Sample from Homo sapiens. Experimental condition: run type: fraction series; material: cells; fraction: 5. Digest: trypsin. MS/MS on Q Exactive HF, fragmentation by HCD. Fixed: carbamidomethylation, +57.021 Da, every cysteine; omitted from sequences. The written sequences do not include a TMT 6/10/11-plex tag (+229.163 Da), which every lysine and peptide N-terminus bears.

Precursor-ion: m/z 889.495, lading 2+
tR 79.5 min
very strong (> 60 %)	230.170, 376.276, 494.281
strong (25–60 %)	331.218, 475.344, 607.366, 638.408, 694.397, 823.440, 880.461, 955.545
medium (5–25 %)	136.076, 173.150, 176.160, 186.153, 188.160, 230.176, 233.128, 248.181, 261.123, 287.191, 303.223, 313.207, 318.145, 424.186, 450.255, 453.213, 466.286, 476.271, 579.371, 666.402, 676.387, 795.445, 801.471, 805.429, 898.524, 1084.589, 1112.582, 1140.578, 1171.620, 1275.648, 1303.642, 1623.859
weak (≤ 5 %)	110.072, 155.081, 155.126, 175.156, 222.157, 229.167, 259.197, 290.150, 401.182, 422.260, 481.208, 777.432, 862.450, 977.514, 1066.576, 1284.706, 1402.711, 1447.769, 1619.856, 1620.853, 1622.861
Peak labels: 136.076 -> imm. Y | 155.081 -> internal-GP | 230.170 -> tag ion | 233.128 -> internal-PY-CO | 261.123 -> internal-PY | 303.223 -> a1 | 318.145 -> internal-GPY | 331.218 -> b1 | 376.276 -> y1 | 424.186 -> internal-PYY | 466.286 -> a2 | 475.344 -> y2 | 476.271 -> b2-H2O | 481.208 -> internal-GPYY | 494.281 -> b2 | 579.371 -> a3 | 607.366 -> b3 | 638.408 -> y3 | 666.402 -> a4 | 676.387 -> b4-H2O | 694.397 -> b4 | 795.445 -> a5 | 801.471 -> y4 | 805.429 -> b5-H2O | 823.440 -> b5 | 862.450 -> b6-H2O | 880.461 -> b6 | 898.524 -> y5 | 955.545 -> y6 | 977.514 -> b7 | 1066.576 -> y7-H2O | 1084.589 -> y7 | 1112.582 -> a8 | 1140.578 -> b8 | 1171.620 -> y8 | 1275.648 -> a9 | 1284.706 -> y9 | 1303.642 -> b9 | 1402.711 -> b10 | 1447.769 -> y10
Leading candidate: TYLSEGPYYVK (0.99)
Theoretical neutral mass: 1776.9704 Da | Intensity explained: 85% | Bond coverage: 10 of 10 | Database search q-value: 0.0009 | Protein match: 26S proteasome non-ATPase regulatory subunit 5 (PSMD5, Q16401) | Taxon: Homo sapiens | Precursor neutral mass: 1776.975 Da | Residues whose order the peaks leave open: none